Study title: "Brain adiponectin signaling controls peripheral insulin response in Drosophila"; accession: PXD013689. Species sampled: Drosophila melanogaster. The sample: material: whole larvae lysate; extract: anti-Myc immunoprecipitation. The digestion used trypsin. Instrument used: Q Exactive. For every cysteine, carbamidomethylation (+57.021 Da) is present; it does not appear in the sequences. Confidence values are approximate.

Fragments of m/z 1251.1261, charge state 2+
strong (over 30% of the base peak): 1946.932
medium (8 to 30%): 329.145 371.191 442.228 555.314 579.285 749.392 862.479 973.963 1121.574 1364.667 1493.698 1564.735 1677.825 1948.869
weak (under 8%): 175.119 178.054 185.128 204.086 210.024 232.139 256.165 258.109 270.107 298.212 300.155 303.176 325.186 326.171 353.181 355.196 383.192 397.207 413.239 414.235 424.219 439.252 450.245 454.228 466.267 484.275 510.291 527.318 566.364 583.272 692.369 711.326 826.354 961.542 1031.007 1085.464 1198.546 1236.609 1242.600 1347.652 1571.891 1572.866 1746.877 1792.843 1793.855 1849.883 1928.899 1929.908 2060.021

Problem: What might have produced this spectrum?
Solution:
1. LAADALPGDLAEQDCVLGLEFAGR, 0.99

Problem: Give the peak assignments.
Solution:
  175.119 y1
  232.139 y2
  303.176 y3
  450.245 y4
  579.285 y5
  692.369 y6
  749.392 y7
  862.479 y8
  961.542 y9
  1121.574 y10
  1236.609 y11
  1364.667 y12
  1493.698 y13
  1564.735 y14
  1677.825 y15
  1792.843 y16
  1849.883 y17
  1946.932 y18
  973.963 y18^2
  2060.021 y19
  185.128 b2
  256.165 b3
  371.191 b4
  442.228 b5
  555.314 b6
  1347.652 y12-NH3
  1928.899 y18-H2O
  1929.908 y18-NH3
  353.181 b4-H2O
  424.219 b5-H2O
  414.235 a5
  527.318 a6
  1242.600 precursor-NH3^2
  258.109 int(EQ)
  270.107 int(PGD)
  300.155 int(DAL)
  329.145 int(AEQ)
  383.192 int(LPGD)
  397.207 int(DALP)
  413.239 int(LGLE)
  454.228 int(PGDLA)
  583.272 int(PGDLAE)
  1793.855 y16 13C

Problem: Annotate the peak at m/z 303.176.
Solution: Peak m/z 303.176 -> y3: the last 3 residues (AGR), charge 1+.